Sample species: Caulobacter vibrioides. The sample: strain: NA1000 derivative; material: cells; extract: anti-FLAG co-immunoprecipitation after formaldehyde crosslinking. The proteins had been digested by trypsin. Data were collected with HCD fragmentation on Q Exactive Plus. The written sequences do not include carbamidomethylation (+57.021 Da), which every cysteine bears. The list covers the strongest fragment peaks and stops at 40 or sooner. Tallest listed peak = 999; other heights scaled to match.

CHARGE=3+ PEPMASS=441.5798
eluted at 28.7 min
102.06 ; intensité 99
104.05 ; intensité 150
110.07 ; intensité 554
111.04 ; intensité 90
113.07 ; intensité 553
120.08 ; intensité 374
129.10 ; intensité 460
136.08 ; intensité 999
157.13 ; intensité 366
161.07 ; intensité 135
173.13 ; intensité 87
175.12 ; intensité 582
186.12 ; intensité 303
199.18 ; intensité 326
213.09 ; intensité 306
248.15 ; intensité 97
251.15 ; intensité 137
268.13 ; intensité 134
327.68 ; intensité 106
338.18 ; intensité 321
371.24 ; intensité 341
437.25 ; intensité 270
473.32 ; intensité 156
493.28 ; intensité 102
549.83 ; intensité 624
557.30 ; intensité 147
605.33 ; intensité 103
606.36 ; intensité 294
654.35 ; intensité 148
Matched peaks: 175.12 is y1, 371.24 is y3, 186.12 is y3++, 557.30 is y5, 654.35 is y6, 327.68 is y6++, 157.13 is a2, 213.09 is PD internal, 251.15 is LH internal, 110.07 is imm H, 136.08 is imm Y
Proposed peptide: LALHYAPDAPVR (90%)
Modified residues: none
Backbone bonds with an ion: 4 of 11
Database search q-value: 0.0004
Measured neutral mass: 1321.718 Da